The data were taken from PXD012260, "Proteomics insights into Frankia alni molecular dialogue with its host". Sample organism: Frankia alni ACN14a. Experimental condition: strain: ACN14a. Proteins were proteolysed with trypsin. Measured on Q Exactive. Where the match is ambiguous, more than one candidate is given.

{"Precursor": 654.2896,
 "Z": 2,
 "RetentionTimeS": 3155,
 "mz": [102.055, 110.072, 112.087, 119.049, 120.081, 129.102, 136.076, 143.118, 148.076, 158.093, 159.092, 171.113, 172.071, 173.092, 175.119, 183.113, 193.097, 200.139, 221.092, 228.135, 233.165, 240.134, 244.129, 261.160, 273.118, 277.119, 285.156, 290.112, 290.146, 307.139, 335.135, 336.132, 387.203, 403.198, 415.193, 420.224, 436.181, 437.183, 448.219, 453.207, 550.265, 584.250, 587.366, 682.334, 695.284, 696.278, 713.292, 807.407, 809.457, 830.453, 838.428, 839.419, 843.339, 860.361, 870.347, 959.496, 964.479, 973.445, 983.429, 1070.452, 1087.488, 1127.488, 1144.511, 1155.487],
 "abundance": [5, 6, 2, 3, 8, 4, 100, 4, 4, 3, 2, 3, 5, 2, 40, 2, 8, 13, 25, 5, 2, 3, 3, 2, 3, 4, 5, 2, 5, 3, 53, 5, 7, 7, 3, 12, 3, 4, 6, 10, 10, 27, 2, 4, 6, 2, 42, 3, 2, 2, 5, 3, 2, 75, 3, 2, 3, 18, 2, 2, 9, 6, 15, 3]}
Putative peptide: YGNLFEMYDR (confident, 99%)
Modified residues: none; Elemental formula: C59H82N14O18S; Theoretical neutral mass: 1306.5652 Da; Matched intensity: 83%; Cleavages seen: 9 of 9; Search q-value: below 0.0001; Protein: succinate dehydrogenase (sdhA, Q0RE27); Residues the ladder does not order: none
Marked peaks:
175.12	y1
290.15	y2
453.21	y3
584.25	y4
713.29	y5
860.36	y6
973.45	y7
1087.49	y8
1144.51	y9
221.09	b2
335.14	b3
448.22	b4
158.09	y1-NH3
273.12	y2-NH3
436.18	y3-NH3
695.28	y5-H2O
843.34	y6-NH3
1070.45	y8-NH3
1127.49	y9-NH3
193.10	a2
307.14	a3
420.22	a4
172.07	int GN
200.14	int NL-CO
228.14	int NL
233.17	int LF-CO
261.16	int LF
277.12	int FE
285.16	int GNL
102.06	imm. E
112.09	imm. R-NH3
120.08	imm. F
136.08	imm. Y